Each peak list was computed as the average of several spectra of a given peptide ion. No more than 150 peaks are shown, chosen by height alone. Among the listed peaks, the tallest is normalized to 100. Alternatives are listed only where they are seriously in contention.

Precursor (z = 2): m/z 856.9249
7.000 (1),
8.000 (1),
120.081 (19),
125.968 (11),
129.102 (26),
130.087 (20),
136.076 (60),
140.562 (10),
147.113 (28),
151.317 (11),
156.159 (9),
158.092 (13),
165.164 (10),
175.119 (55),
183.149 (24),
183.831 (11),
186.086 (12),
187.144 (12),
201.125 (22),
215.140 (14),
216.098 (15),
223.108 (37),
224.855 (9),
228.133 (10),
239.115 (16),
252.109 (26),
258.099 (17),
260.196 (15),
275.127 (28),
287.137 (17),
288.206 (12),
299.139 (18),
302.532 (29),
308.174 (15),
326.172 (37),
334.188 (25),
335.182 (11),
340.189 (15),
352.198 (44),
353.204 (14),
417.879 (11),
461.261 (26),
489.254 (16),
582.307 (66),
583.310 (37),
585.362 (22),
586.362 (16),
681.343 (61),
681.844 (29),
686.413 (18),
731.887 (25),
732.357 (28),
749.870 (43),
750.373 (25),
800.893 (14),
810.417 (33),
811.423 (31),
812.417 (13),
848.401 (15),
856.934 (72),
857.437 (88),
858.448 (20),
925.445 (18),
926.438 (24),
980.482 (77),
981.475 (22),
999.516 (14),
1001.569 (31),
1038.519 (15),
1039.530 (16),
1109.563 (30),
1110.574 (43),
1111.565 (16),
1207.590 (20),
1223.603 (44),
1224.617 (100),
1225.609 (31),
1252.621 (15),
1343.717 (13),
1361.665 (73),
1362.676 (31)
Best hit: ITHHN[+0.9840]ALDLDMYLR (0.99)
Calculated mass: 1711.8352 Da
Backbone bonds with an ion: 10 of 13
Order not shown by the fragments: I1-T2, L9-D10, M11-Y12
Fragment annotation:
175.12	y1
288.21	y2
582.31	y4
810.42	y6
925.45	y7
1038.52	y8
1109.56	y9
1224.62	y10
1361.67	y11
681.34	y11++
749.87	y12++
215.14	b2
352.20	b3
489.25	b4
158.09	y1-NH3
1207.59	y10-NH3
334.19	b3-H2O
999.52	b9-NH3
187.14	a2
461.26	a4
848.40	precursor-NH3++
856.93	precursor++
239.12	int(TH)
275.13	int(HH)
136.08	Y immonium
353.20	b3 M+1
583.31	y4 M+1
681.84	y11++ M+1
750.37	y12++ M+1
811.42	y6 M+1
812.42	y6 M+2
857.44	precursor++ M+1
1039.53	y8 M+1
1225.61	y10 M+1
1362.68	y11 M+1

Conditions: Sample species: Escherichia coli. MS2 fragmentation method: HCD.